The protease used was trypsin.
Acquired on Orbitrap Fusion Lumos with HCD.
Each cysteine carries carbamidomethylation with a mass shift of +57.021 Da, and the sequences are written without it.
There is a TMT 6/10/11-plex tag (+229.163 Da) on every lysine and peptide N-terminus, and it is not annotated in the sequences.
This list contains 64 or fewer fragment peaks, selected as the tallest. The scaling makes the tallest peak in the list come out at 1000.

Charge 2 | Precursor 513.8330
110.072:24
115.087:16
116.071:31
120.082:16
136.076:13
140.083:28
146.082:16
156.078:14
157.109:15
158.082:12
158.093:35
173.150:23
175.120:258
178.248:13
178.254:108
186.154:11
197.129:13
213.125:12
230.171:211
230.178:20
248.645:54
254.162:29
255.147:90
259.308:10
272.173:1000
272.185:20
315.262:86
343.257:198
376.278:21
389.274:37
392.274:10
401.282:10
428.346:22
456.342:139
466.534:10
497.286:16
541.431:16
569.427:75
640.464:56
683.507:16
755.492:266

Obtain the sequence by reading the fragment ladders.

The precursor ion (m/z 513.8330, charge 2+) has a neutral mass of 1025.651 Da.

With a proton (1.007) as the starting point, the b ladder from the N-terminus reads:
b1 343.257: +342.250 = L/I with the terminal +229.16
b2 456.342: +113.085 = L/I
b3 569.427: +113.085 = L/I
b4 640.464: +71.037 = A
b5 755.492: +115.028 = D
What is left from the last b ion to MH+ less water: 253.16 = possibly P + R (order not shown)

Together the steps give LLLAD[253.16 Da], with each open stretch written as its mass. Read L as L or I.

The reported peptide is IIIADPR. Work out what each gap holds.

The gap of 253.16 is PR, calculated 253.154.
Total: 1025.644 Da calculated, 1025.651 Da from the precursor.

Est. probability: 98%
Explained peaks:
y2: 272.173
b5: 755.492
y1: 175.120
intact tag: 230.171
b1: 343.257
b2: 456.342
y2-17: 255.147
a1: 315.262
b3: 569.427
b4: 640.464
y1-17: 158.093
y2-18: 254.162
a2: 428.346
a3: 541.431
y1-18: 157.109